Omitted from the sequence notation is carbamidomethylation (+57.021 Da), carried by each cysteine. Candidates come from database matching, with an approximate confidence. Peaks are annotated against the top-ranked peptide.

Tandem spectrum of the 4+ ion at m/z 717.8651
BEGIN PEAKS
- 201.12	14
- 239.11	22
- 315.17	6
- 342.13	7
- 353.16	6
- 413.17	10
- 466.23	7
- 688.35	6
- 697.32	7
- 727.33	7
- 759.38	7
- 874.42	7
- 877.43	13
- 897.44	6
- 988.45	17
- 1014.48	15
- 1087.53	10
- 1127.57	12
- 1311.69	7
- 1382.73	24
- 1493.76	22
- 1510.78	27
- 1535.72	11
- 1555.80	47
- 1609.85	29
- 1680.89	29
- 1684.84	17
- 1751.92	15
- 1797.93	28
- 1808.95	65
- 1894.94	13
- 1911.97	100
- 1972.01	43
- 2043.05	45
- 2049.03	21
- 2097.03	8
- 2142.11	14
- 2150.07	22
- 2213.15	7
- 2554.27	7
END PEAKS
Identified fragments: 877.43: y8 | 1014.48: y9 +H | 1127.57: y10 +L | 1311.69: y12 +AI | 1382.73: y13 +A | 1510.78: y14 +Q | 1609.85: y15 +V | 1680.89: y16 +A | 1751.92: y17 +A | 1808.95: y18 +G | 1972.01: y19 +Y | 2043.05: y20 +A | 2142.11: y21 +V | 2213.15: y22 +A | 2554.27: y25 +PDE | 201.12: b2 +SI | 315.17: b3 +N | 727.33: b7 | 897.44: b9 +VA | 2049.03: b21 | 688.35: y6-17 | 1493.76: y14-17 | 342.13: internal PDE | 413.17: internal PDEA
Rank 1: SINPDEAVAYGAAVQAAILHGDKDDTVK, very high, 99%
Theoretical neutral mass: 2867.4301 Da; Explained intensity: 58%; From protein: Uncharacterized protein (NEMVEDRAFT_v1g189485, A7SG65); Taxon: Nematostella vectensis; Neutral mass: 2867.431 Da; Residues whose order the peaks leave open: S1-I2, P4-E6, A17-I18, D22-K28

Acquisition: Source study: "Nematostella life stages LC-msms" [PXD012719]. The sample derives from Nematostella vectensis. The study compares proteomes, especially toxin abundances, across life stages of the sea anemone Nematostella vectensis. Unfertilized eggs (4 replicates) were re-run separately from other stages to avoid carry-over of abundant adult toxins, and one adult female sample was re-run for comparability with the earlier dataset. For digestion, trypsin was used. The mass spectrometer used for acquisition was Q Exactive. Charge deconvolution was applied to those fragments whose charge was readable.